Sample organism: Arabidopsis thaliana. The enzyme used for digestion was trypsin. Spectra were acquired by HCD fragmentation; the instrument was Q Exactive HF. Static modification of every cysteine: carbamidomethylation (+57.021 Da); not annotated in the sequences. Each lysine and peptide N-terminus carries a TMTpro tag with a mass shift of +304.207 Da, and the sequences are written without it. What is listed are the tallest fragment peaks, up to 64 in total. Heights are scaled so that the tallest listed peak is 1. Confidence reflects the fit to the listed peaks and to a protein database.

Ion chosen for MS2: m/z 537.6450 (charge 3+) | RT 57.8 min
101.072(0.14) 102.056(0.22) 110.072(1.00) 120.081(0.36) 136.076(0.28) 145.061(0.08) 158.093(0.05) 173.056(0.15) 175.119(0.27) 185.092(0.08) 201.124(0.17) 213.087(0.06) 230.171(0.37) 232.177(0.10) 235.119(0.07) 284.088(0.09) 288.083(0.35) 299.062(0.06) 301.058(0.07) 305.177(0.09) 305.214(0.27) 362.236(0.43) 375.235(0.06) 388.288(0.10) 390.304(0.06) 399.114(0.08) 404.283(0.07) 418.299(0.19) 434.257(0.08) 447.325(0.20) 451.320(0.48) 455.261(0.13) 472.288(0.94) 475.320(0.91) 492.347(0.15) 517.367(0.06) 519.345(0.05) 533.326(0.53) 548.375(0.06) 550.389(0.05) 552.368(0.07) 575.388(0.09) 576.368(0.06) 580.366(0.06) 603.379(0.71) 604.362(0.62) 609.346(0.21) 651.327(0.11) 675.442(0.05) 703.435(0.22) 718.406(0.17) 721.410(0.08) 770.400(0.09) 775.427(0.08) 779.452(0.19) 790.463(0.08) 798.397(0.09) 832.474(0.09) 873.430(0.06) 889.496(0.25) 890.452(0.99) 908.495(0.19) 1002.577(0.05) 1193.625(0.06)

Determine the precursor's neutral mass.
Neutral mass: 1609.913 Da; formula: (m/z − 1.00728) × 3.

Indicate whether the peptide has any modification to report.
No.

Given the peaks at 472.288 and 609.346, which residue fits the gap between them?
The step is 137.058; histidine (H) has residue mass 137.059 and matches it.

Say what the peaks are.
175.119 y1, 375.235 y3, 472.288 y4, 609.346 y5, 305.177 y5++, 779.452 y7, 908.495 y8, 1193.625 y11, 418.299 b1, 533.326 b2, 604.362 b3, 703.435 b4, 832.474 b5, 889.496 b6, 1002.577 b7, 158.093 y1-NH3, 455.261 y4-NH3, 390.304 a1, 576.368 a3, 102.056 imm E, 110.072 imm H, 305.214 whole tag

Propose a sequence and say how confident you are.
LDAVEGLHPSIR
Reliability: almost certain

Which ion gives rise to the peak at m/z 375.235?
For m/z 375.235, the assignment is y3: the last 3 residues (SIR), charge 1+.

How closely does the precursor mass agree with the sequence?
Error in ppm: +1.2 (calculated m/z 537.6444).

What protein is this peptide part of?
BAG family molecular chaperone regulator 6 (BAG6, O82345), residues 640 to 651 (other genes whose proteins hold it: 2).

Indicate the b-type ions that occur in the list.
b1, b2, b3, b4, b5, b6 and b7.